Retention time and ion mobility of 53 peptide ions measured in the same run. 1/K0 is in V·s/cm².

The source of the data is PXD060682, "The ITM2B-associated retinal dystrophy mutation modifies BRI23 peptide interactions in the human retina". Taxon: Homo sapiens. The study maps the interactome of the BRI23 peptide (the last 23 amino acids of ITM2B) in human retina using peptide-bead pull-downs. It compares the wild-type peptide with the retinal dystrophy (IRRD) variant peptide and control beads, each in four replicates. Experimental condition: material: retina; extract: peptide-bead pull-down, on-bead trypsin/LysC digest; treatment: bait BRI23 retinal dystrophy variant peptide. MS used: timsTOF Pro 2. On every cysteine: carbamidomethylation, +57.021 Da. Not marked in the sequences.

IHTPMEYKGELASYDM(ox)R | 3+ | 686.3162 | 24.6 min | 0.955
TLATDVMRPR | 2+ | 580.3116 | 16.2 min | 0.958
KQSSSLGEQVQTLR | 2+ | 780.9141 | 14.8 min | 1.040
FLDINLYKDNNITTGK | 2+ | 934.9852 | 31.9 min | 1.172
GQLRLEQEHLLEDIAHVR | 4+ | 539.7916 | 33.3 min | 0.820
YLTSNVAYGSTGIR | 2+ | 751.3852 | 21.6 min | 1.031
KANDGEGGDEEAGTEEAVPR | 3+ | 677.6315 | 9.7 min | 0.941
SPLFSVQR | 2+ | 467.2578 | 21.8 min | 0.821
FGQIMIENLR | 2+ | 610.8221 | 32.4 min | 0.946
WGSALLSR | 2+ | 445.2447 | 23.6 min | 0.800
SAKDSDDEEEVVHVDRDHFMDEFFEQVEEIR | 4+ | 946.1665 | 41.3 min | 1.052
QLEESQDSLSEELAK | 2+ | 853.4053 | 22.6 min | 1.098
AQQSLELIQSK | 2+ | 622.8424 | 20.2 min | 0.945
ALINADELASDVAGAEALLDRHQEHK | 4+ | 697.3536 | 42.1 min | 0.943
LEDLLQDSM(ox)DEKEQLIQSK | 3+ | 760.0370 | 32.3 min | 0.929
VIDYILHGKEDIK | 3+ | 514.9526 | 21.1 min | 0.840
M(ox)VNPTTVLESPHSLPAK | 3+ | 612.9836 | 29.3 min | 0.943
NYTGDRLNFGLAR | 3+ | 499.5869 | 24.9 min | 0.780
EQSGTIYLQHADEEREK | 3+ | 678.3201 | 13.3 min | 0.924
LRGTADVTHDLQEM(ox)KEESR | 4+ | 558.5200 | 21.2 min | 0.851
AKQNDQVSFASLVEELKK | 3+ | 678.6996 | 36.6 min | 0.953
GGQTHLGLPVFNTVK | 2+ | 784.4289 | 31.2 min | 1.076
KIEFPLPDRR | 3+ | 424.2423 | 21.8 min | 0.768
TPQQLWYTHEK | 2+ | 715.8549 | 18.4 min | 1.021
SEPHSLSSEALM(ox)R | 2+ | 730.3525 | 16.8 min | 1.018
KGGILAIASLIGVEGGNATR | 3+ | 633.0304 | 41.0 min | 0.948
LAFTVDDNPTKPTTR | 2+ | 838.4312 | 20.7 min | 1.113
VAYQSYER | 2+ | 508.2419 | 11.1 min | 0.835
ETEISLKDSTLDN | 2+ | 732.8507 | 20.4 min | 0.997
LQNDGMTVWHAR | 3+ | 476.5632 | 18.4 min | 0.795
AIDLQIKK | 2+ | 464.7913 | 15.7 min | 0.829
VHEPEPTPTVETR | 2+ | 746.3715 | 10.8 min | 1.007
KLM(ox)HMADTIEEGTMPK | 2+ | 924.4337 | 19.9 min | 1.151
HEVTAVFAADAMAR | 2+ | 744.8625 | 24.6 min | 1.054
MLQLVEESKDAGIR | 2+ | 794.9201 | 25.0 min | 1.149
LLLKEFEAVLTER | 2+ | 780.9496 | 40.6 min | 1.094
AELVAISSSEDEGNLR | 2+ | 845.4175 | 23.8 min | 1.099
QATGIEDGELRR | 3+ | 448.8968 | 11.5 min | 0.789
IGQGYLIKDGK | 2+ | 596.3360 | 14.4 min | 0.975
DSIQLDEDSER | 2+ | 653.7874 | 14.2 min | 0.955
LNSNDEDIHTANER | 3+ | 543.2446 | 8.1 min | 0.825
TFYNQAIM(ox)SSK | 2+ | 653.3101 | 21.8 min | 0.993
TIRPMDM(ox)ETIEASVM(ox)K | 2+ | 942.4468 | 34.9 min | 1.154
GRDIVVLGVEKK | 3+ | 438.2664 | 15.6 min | 0.775
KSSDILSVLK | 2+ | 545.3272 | 27.0 min | 0.883
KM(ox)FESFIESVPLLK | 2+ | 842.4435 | 40.7 min | 1.099
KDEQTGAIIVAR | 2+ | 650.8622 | 13.2 min | 0.950
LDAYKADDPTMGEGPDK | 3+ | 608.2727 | 14.3 min | 0.845
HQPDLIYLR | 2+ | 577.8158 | 23.8 min | 0.922
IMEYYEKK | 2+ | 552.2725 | 11.0 min | 0.895
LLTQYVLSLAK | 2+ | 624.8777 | 38.7 min | 0.951
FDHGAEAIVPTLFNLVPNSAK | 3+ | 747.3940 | 42.1 min | 1.046
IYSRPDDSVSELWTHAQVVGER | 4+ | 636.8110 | 32.2 min | 0.917